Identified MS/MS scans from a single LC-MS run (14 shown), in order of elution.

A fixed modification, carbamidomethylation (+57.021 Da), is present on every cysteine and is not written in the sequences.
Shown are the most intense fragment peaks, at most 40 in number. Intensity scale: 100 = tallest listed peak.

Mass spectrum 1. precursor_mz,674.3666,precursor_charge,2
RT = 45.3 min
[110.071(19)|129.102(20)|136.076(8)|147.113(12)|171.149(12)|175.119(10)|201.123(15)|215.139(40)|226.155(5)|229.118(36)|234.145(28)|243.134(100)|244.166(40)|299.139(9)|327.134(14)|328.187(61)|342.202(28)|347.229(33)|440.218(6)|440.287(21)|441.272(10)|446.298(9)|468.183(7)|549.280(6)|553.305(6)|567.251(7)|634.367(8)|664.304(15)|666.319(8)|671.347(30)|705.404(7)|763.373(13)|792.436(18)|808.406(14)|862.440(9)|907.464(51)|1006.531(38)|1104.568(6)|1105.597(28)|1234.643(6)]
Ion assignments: 147.11 (y1 +K) | 244.17 (y2 +P) | 440.29 (y4 +PV) | 634.37 (y6 +GH) | 705.40 (y7 +A) | 792.44 (y8 +S) | 907.46 (y9 +D) | 1006.53 (y10 +V) | 1105.60 (y11 +V) | 553.31 (y11++) | 1234.64 (y12 +E) | 243.13 (b2 +IE) | 342.20 (b3 +V) | 441.27 (b4 +V) | 1104.57 (b11) | 129.10 (y1-H2O) | 226.16 (y2-H2O) | 215.14 (a2) | 201.12 (internal EV-CO) | 229.12 (internal EV) | 328.19 (internal EVV) | 110.07 (imm(H))
Best match: IEVVDSAGHPVPK
Match probability: 0.99
Close rivals: -

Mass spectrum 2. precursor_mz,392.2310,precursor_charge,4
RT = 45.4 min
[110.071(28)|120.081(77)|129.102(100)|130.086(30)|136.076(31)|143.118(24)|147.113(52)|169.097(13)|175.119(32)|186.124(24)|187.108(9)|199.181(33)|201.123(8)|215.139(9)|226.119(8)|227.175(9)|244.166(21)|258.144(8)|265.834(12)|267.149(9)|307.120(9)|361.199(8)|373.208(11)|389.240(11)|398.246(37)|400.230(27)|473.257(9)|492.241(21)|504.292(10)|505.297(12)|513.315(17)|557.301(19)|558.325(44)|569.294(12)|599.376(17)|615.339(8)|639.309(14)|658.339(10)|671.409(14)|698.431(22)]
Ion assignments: 175.12 (y1 +R) | 400.23 (y3 +PQ) | 513.32 (y4 +L) | 698.43 (y6 +GK) | 398.25 (y7++ +P) | 265.83 (y7+++) | 658.34 (b6)
Best match: AKVEETLPGKLPQR
Match probability: 0.99
Close rivals: -

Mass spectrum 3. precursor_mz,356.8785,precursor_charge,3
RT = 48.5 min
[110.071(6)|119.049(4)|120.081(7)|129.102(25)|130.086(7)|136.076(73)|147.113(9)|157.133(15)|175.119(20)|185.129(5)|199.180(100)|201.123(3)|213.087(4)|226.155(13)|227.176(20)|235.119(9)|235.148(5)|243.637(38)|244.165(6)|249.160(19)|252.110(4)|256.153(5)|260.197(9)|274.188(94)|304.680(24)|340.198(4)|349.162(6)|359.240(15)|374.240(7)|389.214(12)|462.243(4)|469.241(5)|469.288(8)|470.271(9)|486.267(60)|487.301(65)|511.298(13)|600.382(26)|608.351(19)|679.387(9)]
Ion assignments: 147.11 (y1 +K) | 260.20 (y2 +L) | 374.24 (y3 +N) | 511.30 (y4 +H) | 256.15 (y4++) | 608.35 (y5 +P) | 304.68 (y5++) | 679.39 (y6 +A) | 340.20 (y6++) | 129.10 (y1-H2O) | 130.09 (y1-NH3) | 249.16 (a2) | 349.16 (internal PHN) | 462.24 (internal PHNL) | 110.07 (imm(H)) | 136.08 (imm(Y))
Best match: YILAPHNLK
Match probability: 0.99
Close rivals: -

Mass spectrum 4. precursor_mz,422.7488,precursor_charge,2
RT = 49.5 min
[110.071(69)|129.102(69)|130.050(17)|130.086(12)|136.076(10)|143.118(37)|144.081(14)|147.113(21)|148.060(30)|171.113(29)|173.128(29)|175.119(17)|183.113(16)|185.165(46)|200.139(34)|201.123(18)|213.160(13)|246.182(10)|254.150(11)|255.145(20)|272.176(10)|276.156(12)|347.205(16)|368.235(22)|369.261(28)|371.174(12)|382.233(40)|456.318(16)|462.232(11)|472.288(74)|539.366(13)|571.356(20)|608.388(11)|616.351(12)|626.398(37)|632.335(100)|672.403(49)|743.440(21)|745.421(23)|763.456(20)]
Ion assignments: 175.12 (y1 +R) | 347.21 (y3 +TA) | 462.23 (y4 +D) | 632.34 (y6 +GI) | 745.42 (y7 +L) | 213.16 (b2 +VL) | 185.17 (a2)
Best match: VLGIDTAR
Match probability: 0.98
Close rivals: -

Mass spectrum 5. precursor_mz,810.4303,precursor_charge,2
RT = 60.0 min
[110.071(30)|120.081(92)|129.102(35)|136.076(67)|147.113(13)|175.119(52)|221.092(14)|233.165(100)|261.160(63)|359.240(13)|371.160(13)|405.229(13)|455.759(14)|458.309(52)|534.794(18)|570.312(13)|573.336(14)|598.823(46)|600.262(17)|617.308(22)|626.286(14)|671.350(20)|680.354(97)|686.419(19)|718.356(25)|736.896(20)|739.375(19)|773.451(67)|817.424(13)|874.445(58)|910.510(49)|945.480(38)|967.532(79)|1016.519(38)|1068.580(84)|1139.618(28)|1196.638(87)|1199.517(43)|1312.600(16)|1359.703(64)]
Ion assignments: 175.12 (y1 +R) | 359.24 (y3 +LA) | 458.31 (y4 +V) | 573.34 (y5 +D) | 686.42 (y6 +L) | 773.45 (y7 +S) | 910.51 (y8 +H) | 455.76 (y8++) | 967.53 (y9 +G) | 1068.58 (y10 +T) | 534.79 (y10++) | 1139.62 (y11 +A) | 570.31 (y11++) | 1196.64 (y12 +G) | 598.82 (y12++) | 1359.70 (y13 +Y) | 680.35 (y13++) | 736.90 (y14++ +L) | 261.16 (b2 +FL) | 671.35 (y13-H2O++) | 233.17 (a2) | 221.09 (internal YG) | 110.07 (imm(H)) | 120.08 (imm(F)) | 136.08 (imm(Y))
Best match: FLYGATGHSLDVLAR
Match probability: 0.99
Close rivals: -

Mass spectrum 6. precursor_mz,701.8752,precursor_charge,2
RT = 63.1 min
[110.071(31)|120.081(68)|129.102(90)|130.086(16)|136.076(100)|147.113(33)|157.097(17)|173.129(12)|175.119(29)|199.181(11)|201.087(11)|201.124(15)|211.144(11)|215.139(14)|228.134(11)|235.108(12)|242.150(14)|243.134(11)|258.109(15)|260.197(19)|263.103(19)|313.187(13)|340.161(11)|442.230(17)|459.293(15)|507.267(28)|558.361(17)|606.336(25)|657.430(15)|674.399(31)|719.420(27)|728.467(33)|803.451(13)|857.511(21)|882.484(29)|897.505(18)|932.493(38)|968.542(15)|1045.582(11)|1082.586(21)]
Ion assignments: 147.11 (y1 +K) | 803.45 (y7) | 932.49 (y8 +E) | 1045.58 (y9 +I) | 157.10 (b2 +GV) | 130.09 (y1-NH3) | 340.16 (b4-H2O) | 129.10 (a2)
Best match: GVNSIEDSLELVK
Match probability: 0.90
Close rivals: -
Another precursor seems to contribute: FDEQYLVFANR [z=2] - 175.12 (y1) | 263.10 (b2) | 507.27 (y4) | 606.34 (y5) | 719.42 (y6) | 882.48 (y7)

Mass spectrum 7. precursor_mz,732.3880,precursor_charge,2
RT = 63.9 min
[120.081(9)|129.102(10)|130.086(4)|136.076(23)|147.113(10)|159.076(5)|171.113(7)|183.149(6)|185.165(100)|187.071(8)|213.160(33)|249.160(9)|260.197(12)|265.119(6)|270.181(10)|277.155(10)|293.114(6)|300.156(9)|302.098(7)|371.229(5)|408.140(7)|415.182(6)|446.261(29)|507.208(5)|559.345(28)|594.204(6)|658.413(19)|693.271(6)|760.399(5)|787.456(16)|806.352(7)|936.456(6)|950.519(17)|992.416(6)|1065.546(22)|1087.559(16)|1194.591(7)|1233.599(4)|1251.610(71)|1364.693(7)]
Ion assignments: 147.11 (y1 +K) | 260.20 (y2 +L) | 446.26 (y4 +GE) | 559.35 (y5 +L) | 658.41 (y6 +V) | 787.46 (y7 +E) | 950.52 (y8 +Y) | 1065.55 (y9 +D) | 1194.59 (y10 +E) | 1251.61 (y11 +G) | 1364.69 (y12 +L) | 213.16 (b2 +VL) | 270.18 (b3 +G) | 806.35 (b7) | 129.10 (y1-H2O) | 130.09 (y1-NH3) | 371.23 (y3-H2O) | 1233.60 (y11-H2O) | 185.17 (a2) | 159.08 (internal GE-CO) | 171.11 (internal LG) | 187.07 (internal GE) | 265.12 (internal YE-CO) | 293.11 (internal YE) | 300.16 (internal LGE) | 302.10 (internal GED) | 408.14 (internal EDY) | 415.18 (internal LGED) | 507.21 (internal DYEV) | 136.08 (imm(Y))
Best match: VLGEDYEVLGELK
Match probability: 0.99
Close rivals: -

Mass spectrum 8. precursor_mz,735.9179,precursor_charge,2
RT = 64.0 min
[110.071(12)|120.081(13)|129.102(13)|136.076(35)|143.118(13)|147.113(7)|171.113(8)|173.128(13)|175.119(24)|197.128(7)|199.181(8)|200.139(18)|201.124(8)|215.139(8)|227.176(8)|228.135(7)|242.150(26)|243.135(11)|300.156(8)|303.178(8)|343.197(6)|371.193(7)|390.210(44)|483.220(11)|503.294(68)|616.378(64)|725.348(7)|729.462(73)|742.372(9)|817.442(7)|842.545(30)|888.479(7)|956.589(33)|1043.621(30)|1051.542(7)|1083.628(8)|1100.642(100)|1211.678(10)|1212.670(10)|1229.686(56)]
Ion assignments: 175.12 (y1 +R) | 303.18 (y2 +Q) | 390.21 (y3 +S) | 503.29 (y4 +L) | 616.38 (y5 +I) | 729.46 (y6 +L) | 842.55 (y7 +L) | 956.59 (y8 +N) | 1043.62 (y9 +S) | 1100.64 (y10 +G) | 1229.69 (y11 +E) | 242.15 (b3 +AGI) | 371.19 (b4 +E) | 742.37 (b8) | 1211.68 (y11-H2O) | 725.35 (b8-NH3) | 343.20 (a4) | 143.12 (internal GI-CO) | 171.11 (internal GI) | 173.13 (internal LS-CO) | 199.18 (internal LL-CO) | 200.14 (internal NL-CO) | 201.12 (internal LS) | 215.14 (internal IE-CO) | 227.18 (internal LL) | 228.14 (internal NL) | 243.14 (internal IE) | 300.16 (internal GIE)
Best match: AGIEGSNLLILSQR
Match probability: 0.99
Close rivals: -

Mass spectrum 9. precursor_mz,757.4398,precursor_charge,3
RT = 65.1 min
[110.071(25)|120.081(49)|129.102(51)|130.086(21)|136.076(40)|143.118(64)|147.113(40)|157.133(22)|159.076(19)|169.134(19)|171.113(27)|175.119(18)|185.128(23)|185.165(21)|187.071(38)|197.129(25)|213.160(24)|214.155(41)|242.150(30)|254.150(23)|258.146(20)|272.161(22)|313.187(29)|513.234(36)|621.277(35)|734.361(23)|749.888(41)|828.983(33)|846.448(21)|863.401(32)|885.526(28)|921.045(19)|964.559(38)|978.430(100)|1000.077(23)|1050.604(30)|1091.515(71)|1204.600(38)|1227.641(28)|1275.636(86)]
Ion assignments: 147.11 (y1 +K) | 828.98 (y15++) | 885.53 (y16++ +L) | 921.05 (y17++ +A) | 964.56 (y18++ +S) | 1000.08 (y19++ +A) | 1050.60 (y20++ +T) | 171.11 (b2 +GI) | 272.16 (b3 +T) | 129.10 (y1-H2O) | 130.09 (y1-NH3) | 258.15 (y2-NH3) | 254.15 (b3-H2O) | 143.12 (a2) | 242.15 (internal ALG) | 313.19 (internal AIQ)
Best match: GITASALGCLLKNRGLSVAIQK
Match probability: 0.90
Close rivals: -

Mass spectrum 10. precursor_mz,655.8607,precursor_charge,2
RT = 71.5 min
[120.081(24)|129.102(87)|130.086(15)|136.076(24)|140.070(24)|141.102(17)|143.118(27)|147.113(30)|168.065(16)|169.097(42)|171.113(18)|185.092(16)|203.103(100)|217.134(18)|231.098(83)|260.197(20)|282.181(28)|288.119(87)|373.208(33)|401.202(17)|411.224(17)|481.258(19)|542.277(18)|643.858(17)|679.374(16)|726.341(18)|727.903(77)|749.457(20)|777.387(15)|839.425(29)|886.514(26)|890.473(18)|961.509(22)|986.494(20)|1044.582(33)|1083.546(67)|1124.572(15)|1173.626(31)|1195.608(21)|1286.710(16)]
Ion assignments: 726.34 (y5) | 839.43 (y6 +L) | 986.49 (y7 +F) | 1083.55 (y8 +P) | 542.28 (y8++) | 373.21 (b6++) | 120.08 (imm(F))
Best match: KVPFLCLFMR
Match probability: 0.99
Close rivals: -
Another precursor seems to contribute: TEGILPALESAHALAYALK [z=3] - 147.11 (y1) | 231.10 (b2) | 260.20 (y2) | 288.12 (b3) | 401.20 (b4) | 749.46 (y7) | 886.51 (y8) | 1044.58 (y10) | 1173.63 (y11) | 1286.71 (y12)

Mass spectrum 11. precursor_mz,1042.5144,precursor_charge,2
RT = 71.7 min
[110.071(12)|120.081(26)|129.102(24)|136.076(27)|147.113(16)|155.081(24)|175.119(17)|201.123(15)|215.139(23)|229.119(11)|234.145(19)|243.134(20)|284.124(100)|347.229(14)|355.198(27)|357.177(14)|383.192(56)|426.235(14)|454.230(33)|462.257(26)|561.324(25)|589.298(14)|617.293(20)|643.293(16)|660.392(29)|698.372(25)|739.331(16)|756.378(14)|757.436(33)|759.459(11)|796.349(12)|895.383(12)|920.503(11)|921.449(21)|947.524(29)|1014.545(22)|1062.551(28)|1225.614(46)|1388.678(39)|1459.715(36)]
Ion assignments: 147.11 (y1 +K) | 234.15 (y2 +S) | 347.23 (y3 +L) | 462.26 (y4 +D) | 561.32 (y5 +V) | 660.39 (y6 +V) | 759.46 (y7 +V) | 947.52 (y9 +GM) | 1062.55 (y10 +D) | 1225.61 (y11 +Y) | 1388.68 (y12 +Y) | 1459.72 (y13 +A) | 921.45 (y17++) | 243.13 (b2 +LE) | 129.10 (y1-H2O) | 215.14 (a2) | 155.08 (internal PG) | 201.12 (internal LS) | 229.12 (internal EV) | 284.12 (internal EPG) | 357.18 (internal GEVA) | 383.19 (internal PGEV) | 454.23 (internal PGEVA) | 617.29 (internal PGEVAY) | 136.08 (imm(Y))
Best match: LEPGEVAYYDGMVVVDLSK
Match probability: 0.99
Close rivals: -

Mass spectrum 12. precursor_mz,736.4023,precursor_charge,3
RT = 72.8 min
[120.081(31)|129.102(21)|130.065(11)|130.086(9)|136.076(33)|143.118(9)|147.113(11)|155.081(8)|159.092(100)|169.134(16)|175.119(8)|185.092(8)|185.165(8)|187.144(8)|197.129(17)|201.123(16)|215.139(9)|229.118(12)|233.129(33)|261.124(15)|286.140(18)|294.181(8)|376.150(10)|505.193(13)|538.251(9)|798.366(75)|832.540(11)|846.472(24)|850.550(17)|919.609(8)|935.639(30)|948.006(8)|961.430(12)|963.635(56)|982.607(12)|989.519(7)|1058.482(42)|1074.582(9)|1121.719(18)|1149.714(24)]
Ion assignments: 147.11 (y1 +K) | 294.18 (y2 +F) | 538.25 (y4 +DE) | 798.37 (y6 +PY) | 961.43 (y7 +Y) | 1058.48 (y8 +P) | 850.55 (b8) | 963.64 (b9 +L) | 1149.71 (b10 +W) | 130.09 (y1-NH3) | 832.54 (b8-H2O) | 129.10 (a2) | 935.64 (a9) | 1121.72 (a10) | 187.14 (internal IT-CO) | 197.13 (internal IT-H2O) | 215.14 (internal IT) | 233.13 (internal PY-CO) | 261.12 (internal PY) | 376.15 (internal PYD) | 505.19 (internal PYDE) | 120.08 (imm(F)) | 136.08 (imm(Y)) | 159.09 (imm(W))
Best match: VGLIRPITLWPYPYDEFK
Match probability: 0.90
Close rivals: -

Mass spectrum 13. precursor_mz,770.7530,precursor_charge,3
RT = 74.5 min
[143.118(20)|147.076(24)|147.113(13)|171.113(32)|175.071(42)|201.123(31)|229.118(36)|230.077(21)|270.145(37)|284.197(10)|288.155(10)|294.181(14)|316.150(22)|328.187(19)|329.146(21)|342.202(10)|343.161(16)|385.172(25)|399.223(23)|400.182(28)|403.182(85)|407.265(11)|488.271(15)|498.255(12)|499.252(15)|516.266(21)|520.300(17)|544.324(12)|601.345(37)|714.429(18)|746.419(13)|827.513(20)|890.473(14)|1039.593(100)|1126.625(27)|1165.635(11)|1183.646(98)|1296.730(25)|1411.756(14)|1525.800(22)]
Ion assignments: 147.11 (y1 +K) | 294.18 (y2 +F) | 407.27 (y3 +L) | 544.32 (y4 +H) | 601.35 (y5 +G) | 714.43 (y6 +L) | 827.51 (y7 +L) | 1039.59 (y9 +PD) | 520.30 (y9++) | 1126.63 (y10 +S) | 1183.65 (y11 +G) | 1296.73 (y12 +L) | 1411.76 (y13 +D) | 1525.80 (y14 +N) | 175.07 (b2 +SS) | 288.16 (b3 +L) | 403.18 (b4 +D) | 516.27 (b5 +I) | 1165.64 (y11-H2O) | 270.15 (b3-H2O) | 385.17 (b4-H2O) | 498.26 (b5-H2O) | 147.08 (a2) | 488.27 (a5) | 143.12 (internal VA-CO) | 171.11 (internal VA) | 201.12 (internal SL) | 229.12 (internal LD) | 230.08 (internal ND) | 284.20 (internal IVA) | 316.15 (internal SLD) | 328.19 (internal DIV) | 329.15 (internal VND) | 342.20 (internal LDI) | 343.16 (internal NDL) | 399.22 (internal DIVA) | 400.18 (internal AVND)
Best match: SSLDIVAVNDLGSPDLLGHLFK
Match probability: 0.99
Close rivals: -

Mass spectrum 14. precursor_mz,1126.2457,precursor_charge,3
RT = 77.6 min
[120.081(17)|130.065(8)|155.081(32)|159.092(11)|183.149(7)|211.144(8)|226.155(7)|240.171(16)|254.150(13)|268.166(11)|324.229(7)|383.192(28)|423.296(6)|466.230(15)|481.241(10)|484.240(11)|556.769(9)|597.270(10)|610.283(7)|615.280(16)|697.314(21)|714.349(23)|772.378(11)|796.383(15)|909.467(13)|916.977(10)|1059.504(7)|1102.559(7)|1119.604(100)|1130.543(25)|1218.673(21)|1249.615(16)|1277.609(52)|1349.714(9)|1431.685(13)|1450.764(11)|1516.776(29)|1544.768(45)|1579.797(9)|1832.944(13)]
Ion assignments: 481.24 (y4) | 610.28 (y5 +E) | 697.31 (y6 +S) | 796.38 (y7 +V) | 909.47 (y8 +I) | 1119.60 (y10 +PI) | 1218.67 (y11 +V) | 1349.71 (y12 +M) | 1450.76 (y13 +T) | 1579.80 (y14 +E) | 1832.94 (y17 +PGV) | 916.98 (y17++) | 1102.56 (y30+++) | 772.38 (b7) | 1059.50 (b9 +WT) | 1130.54 (b10 +A) | 1277.61 (b11 +F) | 1431.69 (b13 +PG) | 1544.77 (b14 +I) | 556.77 (b10-H2O++) | 1249.62 (a11) | 1516.78 (a14) | 155.08 (internal PG) | 183.15 (internal IP-CO) | 211.14 (internal IP) | 254.15 (internal PGV) | 268.17 (internal PGI) | 324.23 (internal PII) | 383.19 (internal PGVE) | 423.30 (internal VPII) | 484.24 (internal PGVET) | 615.28 (internal PGVETM) | 120.08 (imm(F)) | 159.09 (imm(W))
Best match: AREGMNIWTAFPGIPGVETMVPIIVSEGYNK
Match probability: 0.99
Close rivals: -

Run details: The peptides result from digestion with trypsin. Peptides were fragmented with HCD and the spectra were recorded on Orbitrap Exploris 480.